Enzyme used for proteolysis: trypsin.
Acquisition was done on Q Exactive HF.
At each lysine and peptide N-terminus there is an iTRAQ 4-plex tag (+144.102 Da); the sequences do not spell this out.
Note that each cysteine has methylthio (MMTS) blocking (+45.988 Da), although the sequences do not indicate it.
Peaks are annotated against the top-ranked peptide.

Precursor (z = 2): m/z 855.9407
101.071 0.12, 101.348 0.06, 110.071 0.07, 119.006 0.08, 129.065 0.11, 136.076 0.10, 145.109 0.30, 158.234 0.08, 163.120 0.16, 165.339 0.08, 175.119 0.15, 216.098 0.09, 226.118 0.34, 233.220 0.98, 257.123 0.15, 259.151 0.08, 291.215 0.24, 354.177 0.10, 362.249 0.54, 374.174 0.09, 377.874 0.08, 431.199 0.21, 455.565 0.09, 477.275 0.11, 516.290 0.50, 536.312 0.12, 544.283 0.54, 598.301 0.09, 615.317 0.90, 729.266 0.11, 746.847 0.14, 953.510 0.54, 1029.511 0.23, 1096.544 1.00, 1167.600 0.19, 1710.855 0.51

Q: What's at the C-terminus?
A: K, lysine.

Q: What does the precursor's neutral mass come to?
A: 1709.867 Da, found by subtracting 1.00728 from the m/z and multiplying the difference by 2.

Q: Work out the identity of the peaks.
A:
y1	291.215
y2	362.249
y3	477.275
y9	1096.544
y10	1167.600
b1	259.151
b2	374.174
b3	431.199
b4	544.283
b5	615.317
b5-NH3	598.301
a4	516.290
p	1710.855
int(APG)	226.118
intact tag	145.109

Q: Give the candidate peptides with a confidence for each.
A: NDGLAPGGFNFDAK
Certainty: 99%

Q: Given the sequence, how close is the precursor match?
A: The calculated value is m/z 855.9381, and the resulting error is +3.0 ppm.

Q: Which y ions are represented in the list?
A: y1, y2, y3, y9 and y10.

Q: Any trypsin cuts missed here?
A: None were missed.